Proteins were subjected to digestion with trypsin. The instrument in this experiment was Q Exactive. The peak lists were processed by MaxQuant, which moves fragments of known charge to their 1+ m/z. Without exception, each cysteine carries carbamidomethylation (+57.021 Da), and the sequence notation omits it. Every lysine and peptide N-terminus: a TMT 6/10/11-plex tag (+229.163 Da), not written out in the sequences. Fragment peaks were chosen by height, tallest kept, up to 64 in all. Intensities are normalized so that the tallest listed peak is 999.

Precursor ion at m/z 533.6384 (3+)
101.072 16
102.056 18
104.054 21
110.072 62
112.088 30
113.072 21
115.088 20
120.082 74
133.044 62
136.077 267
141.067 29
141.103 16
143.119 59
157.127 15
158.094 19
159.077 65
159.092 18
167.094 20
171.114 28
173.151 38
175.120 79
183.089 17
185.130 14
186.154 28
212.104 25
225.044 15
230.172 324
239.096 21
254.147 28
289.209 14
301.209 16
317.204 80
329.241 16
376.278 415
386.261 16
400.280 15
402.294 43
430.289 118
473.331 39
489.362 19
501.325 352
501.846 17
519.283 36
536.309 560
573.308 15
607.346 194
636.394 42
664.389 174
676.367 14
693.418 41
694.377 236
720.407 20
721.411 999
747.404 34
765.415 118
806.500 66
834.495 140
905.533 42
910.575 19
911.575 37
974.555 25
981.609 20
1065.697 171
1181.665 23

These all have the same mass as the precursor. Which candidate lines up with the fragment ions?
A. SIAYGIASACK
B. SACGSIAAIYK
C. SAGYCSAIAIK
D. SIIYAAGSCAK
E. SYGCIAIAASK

SIAYGIASACK, candidate A.

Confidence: 99%
Annotated peaks: 721.411: b5, 536.309: y2, 376.278: y1, 501.325: b3, 230.172: tag ion, 136.077: immonium Y, 694.377: y4, 607.346: y3, 664.389: b4, 834.495: b6, 765.415: y5, 430.289: b2, 317.204: b1, 806.500: a6, 159.077: AS internal, 133.044: immonium C(cam), 143.119: GI-CO internal, 402.294: a2, 636.394: a4, 905.533: b7, 693.418: a5, 473.331: a3, 519.283: y2-NH3, 747.404: y5-H2O, 141.067: AS-H2O internal, 171.114: GI internal, 974.555: b8-H2O, 289.209: a1, 185.130: IA internal, 676.367: y4-H2O